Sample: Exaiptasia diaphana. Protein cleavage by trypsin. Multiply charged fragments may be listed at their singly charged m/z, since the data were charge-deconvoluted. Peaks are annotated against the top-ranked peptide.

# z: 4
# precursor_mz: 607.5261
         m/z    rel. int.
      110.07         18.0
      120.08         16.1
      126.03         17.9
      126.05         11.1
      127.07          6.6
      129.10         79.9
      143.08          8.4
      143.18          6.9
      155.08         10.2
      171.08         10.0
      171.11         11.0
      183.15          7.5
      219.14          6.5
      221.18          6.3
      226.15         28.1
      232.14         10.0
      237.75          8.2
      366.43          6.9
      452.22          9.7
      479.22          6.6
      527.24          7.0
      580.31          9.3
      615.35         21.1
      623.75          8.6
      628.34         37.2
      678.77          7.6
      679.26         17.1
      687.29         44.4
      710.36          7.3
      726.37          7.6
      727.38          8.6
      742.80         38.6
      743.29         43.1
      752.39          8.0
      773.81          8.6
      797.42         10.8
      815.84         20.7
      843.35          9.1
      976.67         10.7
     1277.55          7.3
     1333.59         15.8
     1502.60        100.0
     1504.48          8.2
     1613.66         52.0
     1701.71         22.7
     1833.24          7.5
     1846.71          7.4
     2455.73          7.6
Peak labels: 628.34 -> y5 | 1502.60 -> y13 | 815.84 -> y14++ +Q | 1701.71 -> y15 +A | 226.15 -> b2 +KP | 726.37 -> b7 | 797.42 -> b8 +A | 129.10 -> y1-H2O | 742.80 -> y13-H2O++ | 743.29 -> y13-NH3++ | 1613.66 -> y14-NH3 | 580.31 -> b6-H2O | 120.08 -> F immonium
Top candidate: KPPTSSQAQESSQGNSFPQQQK plus a calcium ion in place of two protons (+37.947 Da), site not determined [toss-up]
Precursor neutral mass: 2426.075 Da